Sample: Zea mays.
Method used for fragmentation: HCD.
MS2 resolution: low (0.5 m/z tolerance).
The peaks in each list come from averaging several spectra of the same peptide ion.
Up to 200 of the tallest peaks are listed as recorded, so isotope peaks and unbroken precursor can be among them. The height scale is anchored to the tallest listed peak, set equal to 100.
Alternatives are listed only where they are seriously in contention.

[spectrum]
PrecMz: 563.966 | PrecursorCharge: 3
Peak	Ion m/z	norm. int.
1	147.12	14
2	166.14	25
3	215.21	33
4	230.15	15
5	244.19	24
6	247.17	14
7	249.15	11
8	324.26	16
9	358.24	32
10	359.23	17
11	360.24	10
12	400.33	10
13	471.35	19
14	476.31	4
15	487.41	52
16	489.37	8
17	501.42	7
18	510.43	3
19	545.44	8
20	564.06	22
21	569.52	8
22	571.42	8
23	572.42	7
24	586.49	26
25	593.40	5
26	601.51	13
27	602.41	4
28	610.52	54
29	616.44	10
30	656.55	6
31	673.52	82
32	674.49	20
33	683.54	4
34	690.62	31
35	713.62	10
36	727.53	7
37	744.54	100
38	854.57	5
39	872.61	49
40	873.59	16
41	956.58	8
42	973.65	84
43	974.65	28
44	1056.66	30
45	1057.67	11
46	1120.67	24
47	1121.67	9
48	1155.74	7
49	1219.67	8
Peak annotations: {"147.12": "y1", "244.19": "y2", "400.33": "y3", "487.41": "y4", "586.49": "y5", "673.52": "y6", "744.54": "y7", "249.15": "y7 3+", "872.61": "y8", "973.65": "y9", "1120.67": "y10", "1219.67": "y11", "610.52": "y11 2+", "358.24": "b3", "471.35": "b4", "569.52": "y5-NH3", "656.55": "y6-NH3", "727.53": "y7-NH3", "854.57": "y8-H2O", "956.58": "y9-NH3", "601.51": "y11-H2O 2+", "593.40": "b11-H2O 2+", "674.49": "y6 M+1", "873.59": "y8 M+1", "974.65": "y9 M+1", "1121.67": "y10 M+1"}
Ranking:
- DIELVM(ox)TQASVSRPK | 99%
Modifications: oxidation on M6 | Residues the ladder does not order: D1-E3